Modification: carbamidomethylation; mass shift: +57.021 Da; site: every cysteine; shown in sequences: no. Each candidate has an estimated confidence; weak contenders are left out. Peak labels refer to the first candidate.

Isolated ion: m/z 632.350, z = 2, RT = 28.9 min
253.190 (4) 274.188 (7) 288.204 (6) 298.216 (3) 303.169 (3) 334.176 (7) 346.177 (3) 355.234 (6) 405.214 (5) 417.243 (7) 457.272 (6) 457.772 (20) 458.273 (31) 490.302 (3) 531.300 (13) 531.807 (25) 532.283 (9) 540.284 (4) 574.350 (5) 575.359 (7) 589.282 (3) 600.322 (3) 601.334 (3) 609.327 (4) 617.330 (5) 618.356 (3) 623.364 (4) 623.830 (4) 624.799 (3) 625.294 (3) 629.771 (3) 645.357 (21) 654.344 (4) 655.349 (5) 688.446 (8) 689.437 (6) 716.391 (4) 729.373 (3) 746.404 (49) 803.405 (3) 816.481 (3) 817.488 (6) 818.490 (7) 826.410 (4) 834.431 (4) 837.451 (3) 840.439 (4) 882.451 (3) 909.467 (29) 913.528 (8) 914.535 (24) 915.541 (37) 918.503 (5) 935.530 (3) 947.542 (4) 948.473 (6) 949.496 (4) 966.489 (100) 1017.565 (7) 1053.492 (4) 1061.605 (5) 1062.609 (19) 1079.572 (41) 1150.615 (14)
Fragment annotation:
ion	m/z
y(2)	288.204
y(3)	417.243
y(5)	645.357
y(6)	746.404
y(7)	909.467
y(8)	966.489
y(9)	1079.572
y(9)^2	540.284
y(10)	1150.615
b(3)	298.216
b(4)	355.234
y(6)-NH3	729.373
y(8)-H2O	948.473
b(6)-H2O	601.334
internal-LGY	334.176
internal-ALGY	405.214
Assignment: LALGYTLDELR (0.99)
Intensity explained: 46%; Bond coverage: 8 of 10; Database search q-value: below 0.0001; Protein: Carbamoyl phosphate synthase large chain (carB, Q1D6Y8); Protein's organism: Myxococcus xanthus; Measured neutral mass: 1262.685 Da; Residues the ladder does not order: L7-D8, L10-R11

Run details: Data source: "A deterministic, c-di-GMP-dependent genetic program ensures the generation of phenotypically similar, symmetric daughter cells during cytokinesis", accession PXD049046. Sample from Myxococcus xanthus. Conditions of this sample: material: cells; treatment: biotin 100 µM and cephalexin 35 µg/ml; time: 4 h; medium: 1% CTT liquid medium; extract: streptavidin enrichment of biotinylated proteins, on-bead tryptic digest. Proteins were cut into peptides with trypsin. Instrument: Orbitrap Exploris 480; fragmentation: HCD.